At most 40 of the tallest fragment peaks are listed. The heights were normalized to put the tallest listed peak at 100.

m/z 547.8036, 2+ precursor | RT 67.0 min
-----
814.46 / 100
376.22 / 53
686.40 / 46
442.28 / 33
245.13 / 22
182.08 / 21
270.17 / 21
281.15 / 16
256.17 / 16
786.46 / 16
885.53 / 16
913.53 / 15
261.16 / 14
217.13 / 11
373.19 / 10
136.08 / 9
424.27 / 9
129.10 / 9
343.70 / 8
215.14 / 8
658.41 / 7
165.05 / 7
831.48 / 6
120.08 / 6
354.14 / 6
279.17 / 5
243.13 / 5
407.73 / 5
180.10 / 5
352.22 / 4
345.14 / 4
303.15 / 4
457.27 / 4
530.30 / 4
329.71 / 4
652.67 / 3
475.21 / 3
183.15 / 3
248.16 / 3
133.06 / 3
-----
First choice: RIATPFQVY
Conf.: 99%
Alternative assignments: none
Modifications: none; Calculated monoisotopic mass: 1093.5920 Da; Precursor error: +0.6 ppm; Cleavages seen: 5 of 8; Protein's organism: Homo sapiens; Neutral mass: 1093.593 Da; Order not shown by the fragments: R1-T4
Ion assignments: 120.08 -> immonium F, 136.08 -> immonium Y, 182.08 -> y1, 217.13 -> internal-PF-CO, 245.13 -> internal-PF, 261.16 -> b5-H2O^2, 270.17 -> b5^2, 281.15 -> y2, 343.70 -> b6^2, 373.19 -> internal-PFQ, 407.73 -> b7^2, 424.27 -> b4-H2O, 442.28 -> b4, 457.27 -> b8^2, 658.41 -> a6, 686.40 -> b6, 786.46 -> a7, 814.46 -> b7, 885.53 -> a8, 913.53 -> b8

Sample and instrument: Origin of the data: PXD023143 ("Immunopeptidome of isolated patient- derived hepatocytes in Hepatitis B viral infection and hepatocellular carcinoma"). The sample was sourced from Homo sapiens. Recorded for this sample: extract: HLA-I bound peptides (immunoprecipitation). Undigested sample; no protease applied. Measured on Orbitrap Fusion Lumos (HCD).